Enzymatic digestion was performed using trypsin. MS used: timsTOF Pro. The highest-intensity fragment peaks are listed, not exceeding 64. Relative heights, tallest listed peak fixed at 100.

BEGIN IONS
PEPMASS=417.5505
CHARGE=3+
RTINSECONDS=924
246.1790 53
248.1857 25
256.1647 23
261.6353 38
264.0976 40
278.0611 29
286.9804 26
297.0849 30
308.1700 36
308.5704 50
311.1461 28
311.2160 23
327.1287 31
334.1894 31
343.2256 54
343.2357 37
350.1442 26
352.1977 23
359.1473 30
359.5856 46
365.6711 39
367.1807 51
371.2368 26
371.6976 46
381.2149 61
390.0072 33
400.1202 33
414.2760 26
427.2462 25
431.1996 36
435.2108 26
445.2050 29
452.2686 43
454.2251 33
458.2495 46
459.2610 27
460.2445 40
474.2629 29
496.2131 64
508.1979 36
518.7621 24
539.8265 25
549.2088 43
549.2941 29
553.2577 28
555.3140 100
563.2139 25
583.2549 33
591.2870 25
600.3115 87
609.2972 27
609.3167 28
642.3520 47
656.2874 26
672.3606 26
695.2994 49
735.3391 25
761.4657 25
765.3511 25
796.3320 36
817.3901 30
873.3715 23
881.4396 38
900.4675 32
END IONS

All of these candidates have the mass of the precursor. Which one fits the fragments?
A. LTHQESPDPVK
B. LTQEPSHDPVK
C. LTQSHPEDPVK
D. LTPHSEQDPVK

A, which is LTHQESPDPVK.

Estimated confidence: firm
Fragment matches: 555.3140 is y5; 246.1790 is y2; 642.3520 is y6; 881.4396 is y8-H2O; 343.2357 is y3; 334.1894 is b3-H2O; 609.2972 is b5; 591.2870 is b5-H2O; 518.7621 is y9++; 352.1977 is b3